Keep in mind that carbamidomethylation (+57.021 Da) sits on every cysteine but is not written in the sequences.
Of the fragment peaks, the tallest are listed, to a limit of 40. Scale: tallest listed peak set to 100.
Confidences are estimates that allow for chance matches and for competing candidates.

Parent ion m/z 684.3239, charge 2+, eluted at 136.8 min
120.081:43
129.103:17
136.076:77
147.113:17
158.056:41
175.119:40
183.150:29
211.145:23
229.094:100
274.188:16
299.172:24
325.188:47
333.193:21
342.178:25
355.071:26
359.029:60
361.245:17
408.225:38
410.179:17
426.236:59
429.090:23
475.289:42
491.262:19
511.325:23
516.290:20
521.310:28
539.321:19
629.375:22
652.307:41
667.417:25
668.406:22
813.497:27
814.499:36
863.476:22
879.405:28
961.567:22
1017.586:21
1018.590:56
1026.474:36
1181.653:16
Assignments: 147.11: y1+ +K; 333.19: y2+ +W; 491.26: y4+ +SA; 879.41: y7+ +CLD; 1026.47: y8+ +F; 158.06: b1+ +[+43.0058]-N; 229.09: b2+ +A; 342.18: b3+ +L; 129.10: y1-H2O+; 120.08: imm F
Suggested sequence: [+43.0058]-NALFCLDSAWK
Conf.: 0.85
Not ruled out: something unlisted (0.15)
PTMs: carbamylation on the N-terminus | Molecular formula: C61H90N16O18S | Calculated monoisotopic mass: 1366.6340 Da | Mass error: -0.5 ppm | Intensity explained: 27% | Protein match: Alpha-2-macroglobulin (A2M, Q7SIH1) | Protein positions: 1160-1170 | Protein's organism: Bos taurus | Precursor neutral mass: 1366.633 Da | Order not shown by the fragments: C5-D7, S8-A9

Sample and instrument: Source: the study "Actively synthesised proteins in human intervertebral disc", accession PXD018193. Source organism: Homo sapiens. Experimental condition: material: nucleus pulposus; clinical group: adolescent idiopathic scoliosis (young, non-degenerated); treatment: ex vivo explant culture with heavy arginine and lysine in hypoxia (1% oxygen); time: 7 days; medium: arginine- and lysine-free alpha-MEM with 10% dialysed FBS, Arg6 and Lys4. Peptides were produced with trypsin as the protease. Data were collected with HCD fragmentation on Orbitrap Fusion Lumos.